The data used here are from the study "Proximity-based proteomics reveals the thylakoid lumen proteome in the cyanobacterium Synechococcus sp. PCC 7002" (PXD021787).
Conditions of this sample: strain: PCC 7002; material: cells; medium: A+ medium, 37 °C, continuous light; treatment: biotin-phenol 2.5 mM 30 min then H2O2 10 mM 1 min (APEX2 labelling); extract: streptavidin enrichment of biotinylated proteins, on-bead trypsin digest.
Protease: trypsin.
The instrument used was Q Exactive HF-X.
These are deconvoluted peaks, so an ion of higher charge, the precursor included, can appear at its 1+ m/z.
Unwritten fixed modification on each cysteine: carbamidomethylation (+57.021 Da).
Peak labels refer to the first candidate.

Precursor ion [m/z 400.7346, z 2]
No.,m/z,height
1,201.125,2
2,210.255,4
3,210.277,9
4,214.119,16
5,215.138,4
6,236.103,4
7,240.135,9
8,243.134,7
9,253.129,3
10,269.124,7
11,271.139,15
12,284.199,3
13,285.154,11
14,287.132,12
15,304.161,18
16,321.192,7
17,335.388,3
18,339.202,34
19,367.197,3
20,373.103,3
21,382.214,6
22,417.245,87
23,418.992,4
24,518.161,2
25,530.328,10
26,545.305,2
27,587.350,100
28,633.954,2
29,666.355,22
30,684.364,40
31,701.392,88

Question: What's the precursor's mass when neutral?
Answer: 799.455 Da, obtained as 2 × (m/z − 1.00728).

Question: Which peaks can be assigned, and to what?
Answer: {"304.161": "y2 +ER", "417.245": "y3 +I", "530.328": "y4 +I", "587.350": "y5 +G", "701.392": "y6 +N", "214.119": "b2 +VN", "271.139": "b3 +G", "287.132": "y2-17", "684.364": "y6-17", "253.129": "b3-18", "367.197": "b4-17", "215.138": "internal IE-28", "243.134": "internal IE", "285.154": "internal NGI"}

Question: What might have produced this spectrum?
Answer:
#1 VNGIIER (99%)

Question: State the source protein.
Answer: Small ribosomal subunit protein uS4 (rpsD, B1XI84, Picosynechococcus sp.), residues 176 to 182 (other genes whose proteins hold it: 1).

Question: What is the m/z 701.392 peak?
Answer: The peak at m/z 701.392 is the ion y6, which here means the last 6 residues (NGIIER), charge 1+.

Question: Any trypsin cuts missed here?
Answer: The peptide contains none.

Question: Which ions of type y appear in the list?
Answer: y2, y3, y4, y5 and y6.